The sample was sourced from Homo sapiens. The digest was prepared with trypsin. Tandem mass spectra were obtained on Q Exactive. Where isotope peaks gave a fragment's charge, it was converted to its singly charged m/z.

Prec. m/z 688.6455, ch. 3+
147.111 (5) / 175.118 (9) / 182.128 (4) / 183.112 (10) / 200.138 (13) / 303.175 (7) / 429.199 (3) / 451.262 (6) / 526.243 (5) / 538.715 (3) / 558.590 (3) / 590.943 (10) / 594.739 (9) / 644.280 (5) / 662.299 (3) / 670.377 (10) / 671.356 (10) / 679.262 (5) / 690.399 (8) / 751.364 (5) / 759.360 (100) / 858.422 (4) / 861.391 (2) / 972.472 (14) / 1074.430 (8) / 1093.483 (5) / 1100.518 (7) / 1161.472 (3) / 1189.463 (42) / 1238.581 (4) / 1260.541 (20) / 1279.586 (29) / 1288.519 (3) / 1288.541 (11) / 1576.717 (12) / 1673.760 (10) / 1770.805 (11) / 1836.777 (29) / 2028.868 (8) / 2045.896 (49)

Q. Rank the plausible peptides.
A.
  QVDSEHMHQNVPTEEQR [very high]

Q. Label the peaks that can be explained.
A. 175.118 [y1], 200.138 [a2], 303.175 [y2], 594.739 [b10-H2O++], 644.280 [b11-H2O++], 662.299 [y5], 679.262 [b6-NH3], 759.360 [y6], 858.422 [y7], 861.391 [y14++], 972.472 [y8], 1074.430 [b9-H2O], 1100.518 [y9], 1189.463 [b10-NH3], 1288.541 [b11-NH3], 1836.777 [y15]

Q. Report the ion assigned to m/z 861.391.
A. At m/z 861.391: y14++, corresponding to the last 14 residues (SEHMHQNVPTEEQR), charge 2+.

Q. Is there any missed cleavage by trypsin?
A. None present.